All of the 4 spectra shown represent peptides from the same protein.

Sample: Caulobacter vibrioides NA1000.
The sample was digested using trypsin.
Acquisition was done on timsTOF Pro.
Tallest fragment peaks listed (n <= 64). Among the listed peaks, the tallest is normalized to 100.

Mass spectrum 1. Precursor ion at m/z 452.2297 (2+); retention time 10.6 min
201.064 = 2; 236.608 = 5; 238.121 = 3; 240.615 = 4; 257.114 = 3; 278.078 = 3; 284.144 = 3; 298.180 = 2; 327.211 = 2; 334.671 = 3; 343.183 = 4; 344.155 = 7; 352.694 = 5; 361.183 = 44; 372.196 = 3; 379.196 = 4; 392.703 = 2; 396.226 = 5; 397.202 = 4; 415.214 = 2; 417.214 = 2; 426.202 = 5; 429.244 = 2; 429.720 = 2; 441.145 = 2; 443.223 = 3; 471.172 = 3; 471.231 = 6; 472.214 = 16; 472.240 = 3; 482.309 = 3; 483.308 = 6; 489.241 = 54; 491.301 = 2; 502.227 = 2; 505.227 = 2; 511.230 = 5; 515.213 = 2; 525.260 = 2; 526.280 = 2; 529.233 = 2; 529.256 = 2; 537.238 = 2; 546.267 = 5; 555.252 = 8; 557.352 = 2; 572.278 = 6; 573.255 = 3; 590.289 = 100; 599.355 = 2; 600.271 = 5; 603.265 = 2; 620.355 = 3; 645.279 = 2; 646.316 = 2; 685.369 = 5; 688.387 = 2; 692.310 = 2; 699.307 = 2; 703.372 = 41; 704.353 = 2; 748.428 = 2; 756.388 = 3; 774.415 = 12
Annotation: 361.183 = y3 | 489.241 = y4 | 590.289 = y5 | 703.372 = y6 | 774.415 = y7 | 415.214 = b4 | 344.155 = y3-NH3 | 471.231 = y4-H2O | 472.214 = y4-NH3 | 236.608 = y4-NH3^2+ | 572.278 = y5-H2O | 685.369 = y6-H2O | 343.183 = y6-H2O^2+ | 379.196 = y7-NH3^2+ | 443.223 = prec-H2O^2+
Peptide matches:
1. EALTQGQ(deam)R (0.95)

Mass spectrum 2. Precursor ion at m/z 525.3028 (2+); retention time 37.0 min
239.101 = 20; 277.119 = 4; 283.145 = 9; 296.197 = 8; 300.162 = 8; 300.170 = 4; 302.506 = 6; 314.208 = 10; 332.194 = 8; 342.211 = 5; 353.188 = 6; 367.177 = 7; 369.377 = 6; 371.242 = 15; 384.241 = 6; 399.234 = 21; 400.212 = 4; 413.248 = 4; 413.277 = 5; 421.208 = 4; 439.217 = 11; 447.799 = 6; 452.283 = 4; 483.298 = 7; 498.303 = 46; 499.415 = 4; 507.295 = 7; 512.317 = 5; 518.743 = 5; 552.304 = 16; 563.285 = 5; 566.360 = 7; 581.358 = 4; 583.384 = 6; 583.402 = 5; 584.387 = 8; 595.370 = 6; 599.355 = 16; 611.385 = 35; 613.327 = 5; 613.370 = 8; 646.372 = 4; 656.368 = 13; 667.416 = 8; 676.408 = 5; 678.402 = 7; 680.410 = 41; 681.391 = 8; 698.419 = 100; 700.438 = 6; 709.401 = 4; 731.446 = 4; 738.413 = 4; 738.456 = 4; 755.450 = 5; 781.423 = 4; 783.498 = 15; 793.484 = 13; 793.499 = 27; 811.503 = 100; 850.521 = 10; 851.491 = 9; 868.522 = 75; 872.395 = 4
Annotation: 239.101 = y2 | 439.217 = y4 | 552.304 = y5 | 300.170 = b3 | 399.234 = b4 | 498.303 = b5 | 611.385 = b6 | 698.419 = b7 | 811.503 = b8 | 868.522 = b9 | 421.208 = y4-H2O | 680.410 = b7-H2O | 681.391 = b7-NH3 | 793.499 = b8-H2O | 850.521 = b9-H2O | 851.491 = b9-NH3 | 371.242 = a4 | 296.197 = internal-LSL-H2O | 314.208 = internal-LSL | 413.277 = internal-VLSL
Peptide matches:
1. KGNVVLSLGY (0.99)

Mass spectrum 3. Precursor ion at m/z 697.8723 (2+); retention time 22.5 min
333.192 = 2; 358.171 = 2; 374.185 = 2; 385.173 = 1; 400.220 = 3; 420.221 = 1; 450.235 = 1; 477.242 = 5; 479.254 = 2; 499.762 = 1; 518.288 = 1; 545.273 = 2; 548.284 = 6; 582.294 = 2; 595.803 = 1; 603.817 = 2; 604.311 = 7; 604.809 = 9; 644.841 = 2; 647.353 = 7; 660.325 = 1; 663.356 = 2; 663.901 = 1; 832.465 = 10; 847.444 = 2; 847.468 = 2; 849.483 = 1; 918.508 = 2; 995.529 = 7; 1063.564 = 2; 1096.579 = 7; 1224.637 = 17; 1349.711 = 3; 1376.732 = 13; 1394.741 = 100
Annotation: 333.192 = y2 | 420.221 = y3 | 477.242 = y4 | 548.284 = y5 | 647.353 = y6 | 832.465 = y7 | 995.529 = y8 | 1096.579 = y9 | 1224.637 = y10 | 400.220 = b4 | 847.468 = b7 | 918.508 = b8 | 603.817 = y10-H2O^2+ | 604.311 = y10-NH3^2+ | 545.273 = b5-H2O | 1394.741 = prec | 450.235 = internal-TYK(cam) | 604.809 = y10-NH3^2+ iso1
Peptide matches:
1. AVQTYK(cam)VAGSWK (0.90)

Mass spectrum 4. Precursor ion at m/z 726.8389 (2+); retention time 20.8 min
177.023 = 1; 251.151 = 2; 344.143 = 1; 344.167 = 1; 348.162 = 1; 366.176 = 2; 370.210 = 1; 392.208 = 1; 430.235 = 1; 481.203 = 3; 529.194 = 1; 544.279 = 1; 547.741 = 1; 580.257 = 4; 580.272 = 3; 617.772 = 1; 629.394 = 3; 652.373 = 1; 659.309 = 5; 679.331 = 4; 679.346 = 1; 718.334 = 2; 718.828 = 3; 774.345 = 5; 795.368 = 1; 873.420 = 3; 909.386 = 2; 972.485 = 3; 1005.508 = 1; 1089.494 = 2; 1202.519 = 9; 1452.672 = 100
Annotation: 430.235 = y4 | 544.279 = y5 | 659.309 = y6 | 774.345 = y7 | 873.420 = y8 | 972.485 = y9 | 1202.519 = y11 | 251.151 = b2 | 366.176 = b3 | 481.203 = b4 | 580.272 = b5 | 679.346 = b6 | 909.386 = b8 | 348.162 = b3-H2O | 718.334 = prec-NH3^2+ | 1452.672 = prec | 344.143 = internal-LDD
Peptide matches:
1. HLDDVVDDNPASR (0.99)

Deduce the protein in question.
TonB-dependent receptor (CCNA_02910, A0A0H3CBS1).

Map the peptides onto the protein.
KGNVVLSLGY (206-215), EALTQGQR (219-226), AVQTYKVAGSWK (624-635), HLDDVVDDNPASR (896-908).

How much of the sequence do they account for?
Residue count: 43 covered of 979 total (4%).